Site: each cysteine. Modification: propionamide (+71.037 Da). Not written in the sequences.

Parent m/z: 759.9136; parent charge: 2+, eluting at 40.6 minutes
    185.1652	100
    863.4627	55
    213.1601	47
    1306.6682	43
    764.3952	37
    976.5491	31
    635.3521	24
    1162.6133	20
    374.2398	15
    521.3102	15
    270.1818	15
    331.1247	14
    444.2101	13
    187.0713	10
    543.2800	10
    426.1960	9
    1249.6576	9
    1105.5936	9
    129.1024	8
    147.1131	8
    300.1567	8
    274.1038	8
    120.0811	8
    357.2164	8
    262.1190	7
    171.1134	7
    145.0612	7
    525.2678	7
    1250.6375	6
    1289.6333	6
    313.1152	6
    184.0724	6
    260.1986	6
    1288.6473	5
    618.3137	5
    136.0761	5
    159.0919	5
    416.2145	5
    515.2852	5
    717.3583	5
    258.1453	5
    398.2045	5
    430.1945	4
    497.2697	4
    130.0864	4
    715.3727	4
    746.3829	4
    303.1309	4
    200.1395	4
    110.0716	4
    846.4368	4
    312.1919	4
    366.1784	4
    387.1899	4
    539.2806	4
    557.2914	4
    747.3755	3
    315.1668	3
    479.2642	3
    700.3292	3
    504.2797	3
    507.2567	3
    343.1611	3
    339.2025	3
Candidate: VLGSGEIVENFNLK
Confidence: 99%
Calculated mass: 1517.8090 Da; Precursor error: +2.4 ppm; Share of listed intensity explained: 82%; Bonds covered: 12 of 13; Precursor neutral mass: 1517.813 Da; Specificity: one end was not made by the enzyme
Fragment annotation:
mz,ion
120.08,imm F
129.10,y1-H2O
130.09,y1-NH3
145.06,int GS
147.11,y1
171.11,int LG
185.17,a2
187.07,int GE
213.16,b2
258.15,int LGS
260.20,y2
262.12,int NF
270.18,b3
274.10,int SGE
300.16,int GEI
315.17,int LGSG
331.12,int GSGE
339.20,b4-H2O
343.16,int VEN
357.22,b4
374.24,y3
387.19,int SGEI
504.28,y4-NH3
515.29,a6
521.31,y4
525.27,b6-H2O
543.28,b6
635.35,y5
746.38,y6-H2O
747.38,y6-NH3
764.40,y6
846.44,y7-NH3
863.46,y7
976.55,y8
1105.59,y9
1162.61,y10
1288.65,y12-H2O
1289.63,y12-NH3
1306.67,y12

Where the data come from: Protein digestion was performed with trypsin. MS used: Q Exactive.